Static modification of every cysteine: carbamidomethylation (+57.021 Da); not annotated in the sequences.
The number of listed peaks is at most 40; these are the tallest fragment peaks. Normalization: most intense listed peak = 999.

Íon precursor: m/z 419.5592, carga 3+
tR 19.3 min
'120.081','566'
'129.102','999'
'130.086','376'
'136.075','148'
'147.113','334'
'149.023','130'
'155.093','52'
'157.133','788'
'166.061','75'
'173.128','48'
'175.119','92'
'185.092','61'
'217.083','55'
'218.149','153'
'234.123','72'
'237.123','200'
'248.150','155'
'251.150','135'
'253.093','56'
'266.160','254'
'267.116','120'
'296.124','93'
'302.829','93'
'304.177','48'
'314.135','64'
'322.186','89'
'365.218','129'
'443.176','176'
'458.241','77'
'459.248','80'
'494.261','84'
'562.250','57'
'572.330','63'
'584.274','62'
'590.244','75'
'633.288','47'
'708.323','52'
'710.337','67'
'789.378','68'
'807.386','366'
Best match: AIHKPSEEFAK, 99%
Error: -0.3 ppm; Intensity explained: 75%; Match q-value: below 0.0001; Stretches of unproven order: A1-H3, S6-E7
Matched peaks:
ion	m/z
imm F	120.081
y1-H2O	129.102
y1-NH3	130.086
y1	147.113
a2	157.133
internal PS	185.092
internal SE	217.083
y2	218.149
internal IH	251.150
internal HK	266.160
internal PSE-H2O	296.124
b3-H2O	304.177
internal PSE	314.135
b3	322.186
y3	365.218
internal PSEE	443.176
y4	494.261
internal PSEEF	590.244
y6	710.337
y7-H2O	789.378
y7	807.386

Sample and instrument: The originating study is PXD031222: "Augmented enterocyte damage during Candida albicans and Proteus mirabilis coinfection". Species in the dataset: Candida albicans and Proteus mirabilis HI4320. Sample details: strain: HI4320; medium: KBM cell culture medium; treatment: none (unconditioned medium); time: 5 h. Proteolytic enzyme: trypsin. Data were collected on Q Exactive HF.